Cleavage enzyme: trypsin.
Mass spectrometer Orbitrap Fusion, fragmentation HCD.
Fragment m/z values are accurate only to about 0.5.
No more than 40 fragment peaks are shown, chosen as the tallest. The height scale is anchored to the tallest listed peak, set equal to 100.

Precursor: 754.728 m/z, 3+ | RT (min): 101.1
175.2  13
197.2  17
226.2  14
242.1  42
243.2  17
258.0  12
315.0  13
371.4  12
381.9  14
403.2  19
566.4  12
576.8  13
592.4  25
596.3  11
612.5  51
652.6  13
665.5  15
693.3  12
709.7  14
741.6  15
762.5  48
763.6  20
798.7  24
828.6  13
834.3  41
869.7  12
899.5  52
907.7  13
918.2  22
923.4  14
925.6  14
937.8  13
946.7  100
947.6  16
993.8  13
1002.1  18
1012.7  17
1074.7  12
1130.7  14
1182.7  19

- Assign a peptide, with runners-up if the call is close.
    GALEGPAANWLGLLHPFDVER (secure)

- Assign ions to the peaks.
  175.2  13 [y1]
197.2  17 [unassigned]
226.2  14 [unassigned]
242.1  42 [b3]
243.2  17 [unassigned]
258.0  12 [unassigned]
315.0  13 [unassigned]
371.4  12 [b4]
381.9  14 [y6^2]
403.2  19 [y3]
566.4  12 [unassigned]
576.8  13 [unassigned]
592.4  25 [unassigned]
596.3  11 [b7]
612.5  51 [y16^3]
652.6  13 [unassigned]
665.5  15 [y5]
693.3  12 [unassigned]
709.7  14 [unassigned]
741.6  15 [y12^2]
762.5  48 [y6]
763.6  20 [y6+i]
798.7  24 [y13^2]
828.6  13 [unassigned]
834.3  41 [y14^2]
869.7  12 [y15^2]
899.5  52 [y7]
907.7  13 [unassigned]
918.2  22 [y16^2]
923.4  14 [unassigned]
925.6  14 [unassigned]
937.8  13 [unassigned]
946.7  100 [y17^2]
947.6  16 [unassigned]
993.8  13 [unassigned]
1002.1  18 [y18-H2O^2]
1012.7  17 [y8]
1074.7  12 [unassigned]
1130.7  14 [unassigned]
1182.7  19 [y10]